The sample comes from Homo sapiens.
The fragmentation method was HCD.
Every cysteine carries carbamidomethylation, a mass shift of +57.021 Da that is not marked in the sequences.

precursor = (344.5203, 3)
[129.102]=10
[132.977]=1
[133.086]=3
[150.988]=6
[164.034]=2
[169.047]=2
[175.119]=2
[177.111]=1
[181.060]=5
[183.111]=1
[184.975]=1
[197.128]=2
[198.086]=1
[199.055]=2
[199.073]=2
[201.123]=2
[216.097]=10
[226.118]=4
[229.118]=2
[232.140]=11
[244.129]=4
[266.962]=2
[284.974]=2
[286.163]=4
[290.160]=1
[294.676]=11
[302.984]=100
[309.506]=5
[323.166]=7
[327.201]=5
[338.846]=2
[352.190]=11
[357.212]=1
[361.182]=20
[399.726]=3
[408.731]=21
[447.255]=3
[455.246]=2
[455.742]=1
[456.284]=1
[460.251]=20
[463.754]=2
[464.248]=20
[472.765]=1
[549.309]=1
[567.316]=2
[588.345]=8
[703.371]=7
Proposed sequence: SQLDKVEGR
ID confidence: near certain
Modifications: none
Molecular formula: C42H74N14O16
Intensity explained: 49%
Backbone bonds with an ion: 8 of 8
Precursor neutral mass: 1030.539 Da
Fragment assignments:
175.119 y1
198.086 b2-H2O
199.073 b2-NH3
201.123 LD-CO internal
216.097 b2
229.118 LD internal
232.140 y2
244.129 DK internal
286.163 y5-NH3^2+
294.676 y5^2+
338.846 prec-NH3^3+
352.190 y6^2+
357.212 LDK internal
361.182 y3
399.726 y7-H2O^2+
408.731 y7^2+
460.251 y4
463.754 y8-H2O^2+
464.248 y8-NH3^2+
472.765 y8^2+
588.345 y5
703.371 y6